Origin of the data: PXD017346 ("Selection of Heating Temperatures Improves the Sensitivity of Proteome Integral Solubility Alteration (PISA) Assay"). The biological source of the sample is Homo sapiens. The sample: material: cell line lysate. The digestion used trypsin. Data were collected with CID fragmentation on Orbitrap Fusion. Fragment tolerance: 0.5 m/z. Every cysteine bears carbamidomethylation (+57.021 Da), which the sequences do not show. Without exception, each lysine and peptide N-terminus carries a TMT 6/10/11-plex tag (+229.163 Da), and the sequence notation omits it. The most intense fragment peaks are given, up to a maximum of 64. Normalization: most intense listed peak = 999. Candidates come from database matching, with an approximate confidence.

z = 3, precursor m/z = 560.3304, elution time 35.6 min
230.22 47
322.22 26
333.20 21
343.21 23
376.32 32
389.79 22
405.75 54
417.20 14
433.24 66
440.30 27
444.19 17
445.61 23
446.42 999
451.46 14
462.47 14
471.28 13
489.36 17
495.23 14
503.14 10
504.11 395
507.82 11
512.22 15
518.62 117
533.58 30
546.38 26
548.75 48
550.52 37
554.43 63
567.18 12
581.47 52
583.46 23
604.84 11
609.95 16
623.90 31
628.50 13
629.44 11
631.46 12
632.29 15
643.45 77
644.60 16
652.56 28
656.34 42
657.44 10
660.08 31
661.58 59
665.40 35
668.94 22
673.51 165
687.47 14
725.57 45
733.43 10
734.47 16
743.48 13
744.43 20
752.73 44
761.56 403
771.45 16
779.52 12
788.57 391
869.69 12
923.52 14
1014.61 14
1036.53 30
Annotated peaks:
y4++	322.22
b1	343.21
y1	376.32
b5++	405.75
y2	433.24
y7++	504.11
b7++	518.62
y3	546.38
b9++	623.90
y4	643.45
y4 isotope	644.60
b10++	652.56
b4-NH3	656.34
b4-NH3 isotope	657.44
y10++	668.94
b4	673.51
b6	923.52
b7	1036.53
Top hit: LQSDDILPLGK with a sodium ion in place of a proton (+21.982 Da); the site is not settled
Confidence: 0.90
Other candidates: none in contention